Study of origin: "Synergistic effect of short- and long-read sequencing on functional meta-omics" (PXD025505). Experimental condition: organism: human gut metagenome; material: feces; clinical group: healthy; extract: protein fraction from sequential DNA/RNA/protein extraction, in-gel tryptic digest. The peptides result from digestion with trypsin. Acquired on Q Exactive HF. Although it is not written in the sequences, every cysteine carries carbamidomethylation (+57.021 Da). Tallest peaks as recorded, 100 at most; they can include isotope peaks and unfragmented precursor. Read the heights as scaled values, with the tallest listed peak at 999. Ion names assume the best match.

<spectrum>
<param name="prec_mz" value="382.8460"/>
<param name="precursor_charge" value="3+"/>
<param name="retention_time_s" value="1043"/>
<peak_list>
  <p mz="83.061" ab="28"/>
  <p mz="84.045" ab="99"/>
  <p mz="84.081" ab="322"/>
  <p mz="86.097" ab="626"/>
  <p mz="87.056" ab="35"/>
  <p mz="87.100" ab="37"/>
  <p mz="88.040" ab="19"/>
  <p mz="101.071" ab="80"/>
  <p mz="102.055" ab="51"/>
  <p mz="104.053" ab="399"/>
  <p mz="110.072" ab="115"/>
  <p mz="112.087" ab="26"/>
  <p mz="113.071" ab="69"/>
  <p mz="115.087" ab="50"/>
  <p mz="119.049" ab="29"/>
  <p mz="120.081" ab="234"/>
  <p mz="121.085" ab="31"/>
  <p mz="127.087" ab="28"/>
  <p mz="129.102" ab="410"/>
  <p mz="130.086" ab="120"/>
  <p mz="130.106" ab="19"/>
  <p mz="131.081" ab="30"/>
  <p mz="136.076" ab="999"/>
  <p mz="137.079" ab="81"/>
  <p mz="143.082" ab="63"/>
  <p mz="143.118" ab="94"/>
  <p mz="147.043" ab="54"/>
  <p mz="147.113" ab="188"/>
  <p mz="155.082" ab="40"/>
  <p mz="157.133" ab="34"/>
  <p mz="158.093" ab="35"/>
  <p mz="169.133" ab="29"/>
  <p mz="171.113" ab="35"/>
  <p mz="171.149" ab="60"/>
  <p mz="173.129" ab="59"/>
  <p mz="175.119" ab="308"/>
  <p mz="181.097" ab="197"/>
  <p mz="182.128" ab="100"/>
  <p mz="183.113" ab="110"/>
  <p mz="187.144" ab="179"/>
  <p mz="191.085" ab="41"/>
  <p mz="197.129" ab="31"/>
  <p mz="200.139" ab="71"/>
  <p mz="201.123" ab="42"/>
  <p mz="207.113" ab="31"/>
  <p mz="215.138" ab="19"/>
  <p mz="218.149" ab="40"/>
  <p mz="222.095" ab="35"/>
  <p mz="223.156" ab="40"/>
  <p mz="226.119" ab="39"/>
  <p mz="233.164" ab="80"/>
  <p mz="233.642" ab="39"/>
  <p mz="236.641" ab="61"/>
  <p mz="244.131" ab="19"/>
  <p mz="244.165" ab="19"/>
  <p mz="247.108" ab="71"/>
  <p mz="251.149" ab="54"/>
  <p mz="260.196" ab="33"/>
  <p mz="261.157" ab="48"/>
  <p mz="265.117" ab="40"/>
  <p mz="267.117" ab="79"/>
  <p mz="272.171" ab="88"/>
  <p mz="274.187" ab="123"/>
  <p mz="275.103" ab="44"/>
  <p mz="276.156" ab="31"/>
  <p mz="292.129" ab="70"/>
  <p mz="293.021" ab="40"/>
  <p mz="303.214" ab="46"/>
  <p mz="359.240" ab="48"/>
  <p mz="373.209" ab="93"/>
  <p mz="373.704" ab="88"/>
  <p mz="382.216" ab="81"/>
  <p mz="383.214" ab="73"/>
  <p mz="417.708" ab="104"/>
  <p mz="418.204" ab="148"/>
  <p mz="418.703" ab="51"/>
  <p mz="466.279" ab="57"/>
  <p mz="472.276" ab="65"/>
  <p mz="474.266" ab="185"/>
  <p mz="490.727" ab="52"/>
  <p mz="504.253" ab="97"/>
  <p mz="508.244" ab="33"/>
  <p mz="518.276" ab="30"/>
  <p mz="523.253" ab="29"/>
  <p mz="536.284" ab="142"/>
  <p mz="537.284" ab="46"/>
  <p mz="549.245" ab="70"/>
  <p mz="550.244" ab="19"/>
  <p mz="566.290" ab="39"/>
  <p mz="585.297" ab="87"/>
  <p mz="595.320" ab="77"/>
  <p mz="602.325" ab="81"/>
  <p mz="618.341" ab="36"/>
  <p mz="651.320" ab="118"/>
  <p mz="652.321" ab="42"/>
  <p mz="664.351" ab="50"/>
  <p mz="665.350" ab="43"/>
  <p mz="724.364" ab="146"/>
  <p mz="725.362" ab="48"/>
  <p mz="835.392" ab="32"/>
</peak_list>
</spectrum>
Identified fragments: [(175.12, "y_1"), (303.21, "y_2"), (466.28, "y_3"), (233.64, "y_3++"), (595.32, "y_4"), (724.36, "y_5"), (508.24, "y_7++"), (158.09, "y_1-NH3"), (835.39, "y_6-NH3"), (417.71, "y_6-H2O++"), (418.20, "y_6-NH3++"), (267.12, "a_2"), (84.05, "immonium E-H2O"), (84.08, "immonium K-NH3"), (101.07, "immonium Q"), (102.06, "immonium E"), (104.05, "immonium M"), (112.09, "immonium R-NH3"), (136.08, "immonium Y"), (137.08, "immonium Y isotope"), (418.70, "y_6-NH3++ isotope"), (725.36, "y_5 isotope")]
Proposed peptides:
1) MYQEEYKR [near certain]
Modified residues: none | Monoisotopic mass: 1145.5175 Da | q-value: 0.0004 | Neutral mass: 1145.516 Da | Order taken from the database: Y2-Q3